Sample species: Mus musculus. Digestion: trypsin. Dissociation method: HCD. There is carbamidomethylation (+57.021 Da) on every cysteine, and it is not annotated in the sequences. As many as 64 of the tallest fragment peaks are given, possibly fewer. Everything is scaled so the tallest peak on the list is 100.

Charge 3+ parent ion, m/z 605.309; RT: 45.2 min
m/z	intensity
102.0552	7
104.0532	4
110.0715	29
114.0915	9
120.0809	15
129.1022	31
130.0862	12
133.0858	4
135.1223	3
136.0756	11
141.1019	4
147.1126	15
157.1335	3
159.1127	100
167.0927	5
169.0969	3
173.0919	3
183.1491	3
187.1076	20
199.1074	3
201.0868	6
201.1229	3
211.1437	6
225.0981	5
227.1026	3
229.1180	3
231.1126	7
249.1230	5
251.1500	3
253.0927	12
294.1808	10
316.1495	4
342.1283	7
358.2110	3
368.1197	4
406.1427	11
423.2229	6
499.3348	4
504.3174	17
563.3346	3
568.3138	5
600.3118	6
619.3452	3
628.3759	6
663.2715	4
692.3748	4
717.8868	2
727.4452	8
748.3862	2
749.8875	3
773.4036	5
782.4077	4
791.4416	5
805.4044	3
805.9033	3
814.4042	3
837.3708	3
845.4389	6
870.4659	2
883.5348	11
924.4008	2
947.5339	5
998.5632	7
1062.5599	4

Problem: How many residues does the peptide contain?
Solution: Residues: 16.

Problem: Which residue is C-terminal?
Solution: Lysine (K)

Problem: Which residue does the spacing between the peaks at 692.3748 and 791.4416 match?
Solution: The match is valine (V): gap 99.0668, residue mass 99.0684.

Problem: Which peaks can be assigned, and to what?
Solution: {"y1 +K": 147.1126, "y4 +M[+15.9949]IR": 563.3346, "y5 +E": 692.3748, "y6 +V": 791.4416, "y8 +GV": 947.5339, "y9 +D": 1062.5599, "y10++ +H": 600.3118, "y13++ +ALD": 749.8875, "y14++ +E": 814.4042, "b2 +SV": 187.1076, "b3 +E": 316.1495, "b9": 924.4008, "y1-H2O": 129.1022, "y1-NH3": 130.0862, "y4-CH4SO": 499.3348, "y5-CH4SO": 628.3759, "y6-CH4SO": 727.4452, "y8-CH4SO": 883.5348, "y9-CH4SO": 998.5632, "y10-CH4SO++": 568.3138, "y13-CH4SO++": 717.8868, "y14-CH4SO++": 782.4077, "y14-H2O++": 805.4044, "b2-H2O": 169.0969, "a2": 159.1127, "internal EA-CO": 173.0919, "internal EA": 201.0868, "internal VE-CO": 201.1229, "internal DH-CO": 225.0981, "internal VE": 229.1180, "internal DH": 253.0927, "internal DHD": 368.1197, "imm. E": 102.0552, "imm. M": 104.0532, "imm. H": 110.0715, "y14-H2O++ iso1": 805.9033}

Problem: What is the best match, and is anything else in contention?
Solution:
#1 SVEALDHDGVVEM[+15.9949]IRK 0.99

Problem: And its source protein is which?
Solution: Na(+)/H(+) exchange regulatory cofactor NHE-RF3 (Pdzk1, Q9JIL4), residues 295 to 310.

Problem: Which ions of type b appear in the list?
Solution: b2, b3 and b9.